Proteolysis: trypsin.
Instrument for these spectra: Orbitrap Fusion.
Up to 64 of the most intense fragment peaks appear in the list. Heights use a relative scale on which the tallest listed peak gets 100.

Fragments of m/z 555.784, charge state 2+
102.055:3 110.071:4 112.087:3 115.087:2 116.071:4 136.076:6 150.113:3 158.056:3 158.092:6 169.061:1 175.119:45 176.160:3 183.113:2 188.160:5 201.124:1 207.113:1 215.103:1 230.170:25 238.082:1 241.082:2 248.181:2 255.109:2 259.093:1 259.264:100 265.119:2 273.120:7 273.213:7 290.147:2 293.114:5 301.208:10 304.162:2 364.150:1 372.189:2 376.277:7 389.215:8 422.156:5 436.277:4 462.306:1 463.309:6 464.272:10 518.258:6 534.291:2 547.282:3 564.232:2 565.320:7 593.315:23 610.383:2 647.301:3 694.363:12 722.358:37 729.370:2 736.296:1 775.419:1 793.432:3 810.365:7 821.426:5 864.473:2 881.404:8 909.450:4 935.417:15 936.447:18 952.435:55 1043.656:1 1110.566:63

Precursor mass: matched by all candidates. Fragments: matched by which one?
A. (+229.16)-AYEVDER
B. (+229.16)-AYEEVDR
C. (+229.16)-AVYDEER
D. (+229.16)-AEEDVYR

B, which is (+229.16)-AYEEVDR. b and y ion matches: 9 for A, 12 for B, 5 for C and 4 for D.

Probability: 99%
Assigned peaks:
175.119,y1
290.147,y2
389.215,y3
518.258,y4
647.301,y5
810.365,y6
301.208,b1
464.272,b2
593.315,b3
722.358,b4
821.426,b5
936.447,b6
158.092,y1-NH3
273.120,y2-NH3
372.189,y3-NH3
273.213,a1
436.277,a2
565.320,a3
694.363,a4
793.432,a5
1110.566,prec
422.156,int. YEE
102.055,imm. E
112.087,imm. R-NH3
136.076,imm. Y
230.170,intact tag